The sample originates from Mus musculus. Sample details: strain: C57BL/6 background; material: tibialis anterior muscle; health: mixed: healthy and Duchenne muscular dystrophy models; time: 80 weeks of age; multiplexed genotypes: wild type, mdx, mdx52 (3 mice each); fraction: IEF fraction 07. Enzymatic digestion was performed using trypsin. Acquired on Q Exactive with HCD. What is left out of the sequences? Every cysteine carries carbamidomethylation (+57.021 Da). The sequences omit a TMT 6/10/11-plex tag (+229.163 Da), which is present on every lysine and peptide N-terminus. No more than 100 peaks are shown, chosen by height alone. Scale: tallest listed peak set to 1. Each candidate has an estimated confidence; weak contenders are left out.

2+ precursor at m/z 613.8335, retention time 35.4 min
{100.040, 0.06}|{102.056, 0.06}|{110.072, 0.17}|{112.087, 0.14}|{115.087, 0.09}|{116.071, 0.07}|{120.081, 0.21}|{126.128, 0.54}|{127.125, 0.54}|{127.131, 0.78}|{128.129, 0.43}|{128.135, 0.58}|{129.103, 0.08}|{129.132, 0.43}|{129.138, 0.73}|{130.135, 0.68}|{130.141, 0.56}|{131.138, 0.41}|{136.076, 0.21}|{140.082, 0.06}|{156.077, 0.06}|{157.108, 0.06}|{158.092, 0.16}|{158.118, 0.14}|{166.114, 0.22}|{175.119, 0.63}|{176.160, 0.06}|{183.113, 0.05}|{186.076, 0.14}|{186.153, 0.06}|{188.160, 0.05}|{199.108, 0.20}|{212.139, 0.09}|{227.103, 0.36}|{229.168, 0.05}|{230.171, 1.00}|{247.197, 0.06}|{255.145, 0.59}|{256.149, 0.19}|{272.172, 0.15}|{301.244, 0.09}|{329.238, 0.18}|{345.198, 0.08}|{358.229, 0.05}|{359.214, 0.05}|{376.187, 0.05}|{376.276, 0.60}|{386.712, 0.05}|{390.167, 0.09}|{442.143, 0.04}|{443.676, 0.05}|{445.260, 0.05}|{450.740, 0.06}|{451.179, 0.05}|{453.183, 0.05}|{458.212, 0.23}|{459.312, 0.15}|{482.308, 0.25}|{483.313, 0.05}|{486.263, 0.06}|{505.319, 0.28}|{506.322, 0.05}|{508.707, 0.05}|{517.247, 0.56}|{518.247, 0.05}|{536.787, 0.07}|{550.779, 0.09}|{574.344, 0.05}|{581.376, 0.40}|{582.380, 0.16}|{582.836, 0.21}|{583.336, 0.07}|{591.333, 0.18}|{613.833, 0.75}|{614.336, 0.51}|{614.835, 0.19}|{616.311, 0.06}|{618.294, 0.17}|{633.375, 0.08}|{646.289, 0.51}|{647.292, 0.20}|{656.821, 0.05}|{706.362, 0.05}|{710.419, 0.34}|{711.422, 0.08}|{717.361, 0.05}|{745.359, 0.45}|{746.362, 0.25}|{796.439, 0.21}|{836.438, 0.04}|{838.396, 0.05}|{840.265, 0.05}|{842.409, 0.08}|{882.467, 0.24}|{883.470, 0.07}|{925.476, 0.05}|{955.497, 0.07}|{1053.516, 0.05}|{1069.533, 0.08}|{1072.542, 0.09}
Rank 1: DGDEVPLPR (0.99)
PTMs: only the fixed ones
Elemental formula: C50[13C]4H88N13[15N]O18
Calculated mass: 1225.6506 Da
Explained intensity: 69%
Source protein: Metaxin-1 (Mtx1, P47802)
Location: 245-253
Taxon: Mus musculus
Stretches of unproven order: G2-D3
Peak labels: 230.171 = cleaved tag | 127.131 = reporter | 613.833 = precursor^2 | 129.138 = reporter | 130.135 = reporter | 175.119 = y1 | 255.145 = y2-NH3 | 128.135 = reporter | 130.141 = reporter | 517.247 = b3 | 126.128 = reporter | 127.125 = reporter | 646.289 = b4 | 614.336 = precursor^2 M+1 | 745.359 = b5 | 128.129 = reporter | 129.132 = reporter | 131.138 = reporter | 581.376 = y5 | 710.419 = y6 | 482.308 = y4 | 746.362 = b5 M+1 | 882.467 = y8 | 647.292 = b4 M+1 | 614.835 = precursor^2 M+2 | 256.149 = y2-NH3 M+1 | 618.294 = a4 | 582.380 = y5 M+1 | 158.092 = y1-NH3 | 272.172 = y2 | 112.087 = imm R-NH3 | 711.422 = y6 M+1 | 345.198 = b1 | 842.409 = b6 | 955.497 = b7 | 883.470 = y8 M+1 | 157.108 = y1-H2O | 102.056 = imm E | 518.247 = b3 M+1 | 483.313 = y4 M+1 | 717.361 = a5